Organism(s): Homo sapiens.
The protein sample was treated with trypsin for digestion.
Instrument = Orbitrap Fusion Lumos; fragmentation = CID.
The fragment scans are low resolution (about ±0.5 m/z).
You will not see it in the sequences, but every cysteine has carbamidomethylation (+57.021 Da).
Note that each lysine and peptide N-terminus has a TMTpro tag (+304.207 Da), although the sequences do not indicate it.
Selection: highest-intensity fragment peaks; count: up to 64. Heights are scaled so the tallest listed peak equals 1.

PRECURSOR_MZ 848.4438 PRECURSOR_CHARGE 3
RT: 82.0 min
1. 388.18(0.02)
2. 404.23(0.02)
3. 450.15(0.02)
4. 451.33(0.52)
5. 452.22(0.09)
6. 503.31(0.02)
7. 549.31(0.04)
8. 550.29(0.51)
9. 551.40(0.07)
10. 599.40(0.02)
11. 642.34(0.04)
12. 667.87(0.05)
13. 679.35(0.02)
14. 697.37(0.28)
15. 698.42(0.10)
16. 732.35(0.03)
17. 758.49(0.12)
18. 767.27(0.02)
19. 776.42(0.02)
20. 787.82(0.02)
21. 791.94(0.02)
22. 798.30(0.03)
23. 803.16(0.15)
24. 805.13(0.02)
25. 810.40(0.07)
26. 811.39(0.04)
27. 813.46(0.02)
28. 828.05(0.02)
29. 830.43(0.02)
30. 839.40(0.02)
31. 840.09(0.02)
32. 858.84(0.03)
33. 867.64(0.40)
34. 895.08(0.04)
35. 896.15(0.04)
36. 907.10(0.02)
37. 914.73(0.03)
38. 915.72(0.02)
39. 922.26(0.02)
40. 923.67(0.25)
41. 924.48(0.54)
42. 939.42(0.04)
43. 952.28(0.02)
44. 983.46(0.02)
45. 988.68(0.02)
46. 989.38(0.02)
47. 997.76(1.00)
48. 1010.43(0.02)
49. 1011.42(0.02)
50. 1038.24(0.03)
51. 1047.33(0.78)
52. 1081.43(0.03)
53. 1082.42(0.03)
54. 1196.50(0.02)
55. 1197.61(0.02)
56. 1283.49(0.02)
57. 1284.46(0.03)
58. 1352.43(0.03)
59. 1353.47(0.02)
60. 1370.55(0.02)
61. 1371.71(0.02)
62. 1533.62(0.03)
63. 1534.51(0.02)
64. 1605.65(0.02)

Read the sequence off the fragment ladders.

The precursor appears at m/z 848.4438 with charge 3+; its neutral mass is 2542.310 Da.

y series, C-terminal end first, starting from the mass of water plus a proton (19.018):
y1 451.33: +432.31 = K(+304.21)
y2 550.29: +98.96 = V
y3 697.37: +147.08 = F
y4 810.40: +113.03 = L/I
y5 939.42: +129.02 = E
Step from the final y ion to the whole peptide (MH+): 1603.90 = an unassigned stretch

b series, N-terminal residue first, counted from a proton (1.007):
b1 404.23: +403.22 = V with the terminal +304.21
b2 503.31: +99.08 = V
b4 732.35: +229.04 = a gap that may be D + N, or Q + T (this step gives no order)
b 1081.43: +349.08 = a gap that may be W + Y (this step gives no order)
b 1196.50: +115.07 = D
b 1283.49: +86.99 = S
b 1370.55: +87.06 = S
b 1533.62: +163.07 = Y

Joining the ladders at b 1533.62 and y 939.42: 71.28 = A

What the steps support is VV[229.04][349.08]DSSYAELFVK; they leave the rest open. Read L as L or I.

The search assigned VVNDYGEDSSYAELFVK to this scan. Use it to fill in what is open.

ND accounts for the 229.04 gap (calc. 229.070).
YGE accounts for the 349.08 gap (calc. 349.127).
The whole peptide comes to 2542.309 Da, against 2542.310 measured.

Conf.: 0.99
Identified fragments:
m/z 997.76: b15²⁺
m/z 1047.33: b16²⁺
m/z 451.33: y1
m/z 550.29: y2
m/z 867.64: b13²⁺
m/z 697.37: y3
m/z 923.67: b14²⁺
m/z 803.16: b12²⁺
m/z 758.49: b11-H2O²⁺
m/z 698.42: y3 M+1
m/z 452.22: y1 M+1
m/z 551.40: y2 M+1
m/z 810.40: y4
m/z 939.42: y5
m/z 642.34: b9²⁺
m/z 811.39: y4 M+1
m/z 1533.62: b11
m/z 732.35: b4
m/z 1081.43: b7
m/z 503.31: b2
m/z 1283.49: b9
m/z 767.27: b11²⁺
m/z 1196.50: b8
m/z 1197.61: b8 M+1
m/z 679.35: y3-H2O
m/z 1534.51: b11 M+1
m/z 404.23: b1
m/z 1370.55: b10